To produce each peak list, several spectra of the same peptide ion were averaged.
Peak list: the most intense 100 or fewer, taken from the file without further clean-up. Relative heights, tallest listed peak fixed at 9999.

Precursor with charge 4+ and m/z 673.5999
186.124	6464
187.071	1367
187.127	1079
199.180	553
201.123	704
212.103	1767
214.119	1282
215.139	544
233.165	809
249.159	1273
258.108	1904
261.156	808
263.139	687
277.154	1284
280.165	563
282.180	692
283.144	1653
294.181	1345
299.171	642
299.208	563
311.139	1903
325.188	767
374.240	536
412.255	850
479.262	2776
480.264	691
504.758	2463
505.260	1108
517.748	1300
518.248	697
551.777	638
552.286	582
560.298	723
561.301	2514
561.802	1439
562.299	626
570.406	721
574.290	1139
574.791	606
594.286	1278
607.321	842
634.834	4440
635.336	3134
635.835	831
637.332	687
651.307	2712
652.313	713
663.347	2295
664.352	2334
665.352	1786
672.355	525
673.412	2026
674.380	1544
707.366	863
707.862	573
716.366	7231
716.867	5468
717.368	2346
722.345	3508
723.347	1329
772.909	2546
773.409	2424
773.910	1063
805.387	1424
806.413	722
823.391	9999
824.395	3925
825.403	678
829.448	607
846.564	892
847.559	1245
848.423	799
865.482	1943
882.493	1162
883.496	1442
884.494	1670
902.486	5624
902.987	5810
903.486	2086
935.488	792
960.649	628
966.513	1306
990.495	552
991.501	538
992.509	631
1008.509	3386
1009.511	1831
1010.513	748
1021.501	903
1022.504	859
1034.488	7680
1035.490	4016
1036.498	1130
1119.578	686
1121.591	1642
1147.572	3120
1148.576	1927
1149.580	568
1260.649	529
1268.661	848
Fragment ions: 294.181 [y(2)], 479.262 [y(4)], 1008.509 [y(9)], 504.758 [y(9)^2], 1121.591 [y(10)], 561.301 [y(10)^2], 1268.661 [y(11)], 634.834 [y(11)^2], 716.366 [y(12)^2], 772.909 [y(13)^2], 829.448 [y(14)^2], 187.071 [b(2)], 258.108 [b(3)], 607.321 [b(6)], 722.345 [b(7)], 823.391 [b(8)], 1034.488 [b(10)], 517.748 [b(10)^2], 1147.572 [b(11)], 574.290 [b(11)^2], 1260.649 [b(12)], 935.488 [b(16)^2], 277.154 [y(2)-NH3], 990.495 [y(9)-H2O], 707.366 [y(12)-H2O^2], 805.387 [b(8)-H2O], 1119.578 [a(11)], 212.103 [int PN], 233.165 [int FI-CO], 261.156 [int FI], 283.144 [int YF-CO], 311.139 [int YF], 325.188 [int PNI], 480.264 [y(4) iso1], 505.260 [y(9)^2 iso1], 518.248 [b(10)^2 iso1], 561.802 [y(10)^2 iso1], 562.299 [y(10)^2 iso2], 574.791 [b(11)^2 iso1], 635.336 [y(11)^2 iso1], 635.835 [y(11)^2 iso2], 707.862 [y(12)-H2O^2 iso1], 716.867 [y(12)^2 iso1], 717.368 [y(12)^2 iso2], 723.347 [b(7) iso1], 773.409 [y(13)^2 iso1], 773.910 [y(13)^2 iso2], 824.395 [b(8) iso1], 825.403 [b(8) iso2], 991.501 [y(9)-H2O iso1], 992.509 [y(9)-H2O iso2], 1009.511 [y(9) iso1], 1010.513 [y(9) iso2], 1035.490 [b(10) iso1], 1036.498 [b(10) iso2], 1148.576 [b(11) iso1], 1149.580 [b(11) iso2]
Possible peptides:
#1 ADAVLHDTPNILYFIK[Carboxymethyl]TAGNGQFK - 0.99
Elemental formula: C123H187N31O37
Bond coverage: 14 of 23
Taxon: Escherichia coli
Order not shown by the fragments: A1-D2, V4-H6, P9-N10, T17-N20, G21-Q22, F23-K24

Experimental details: Sample: Escherichia coli. Peptide fragmentation: HCD.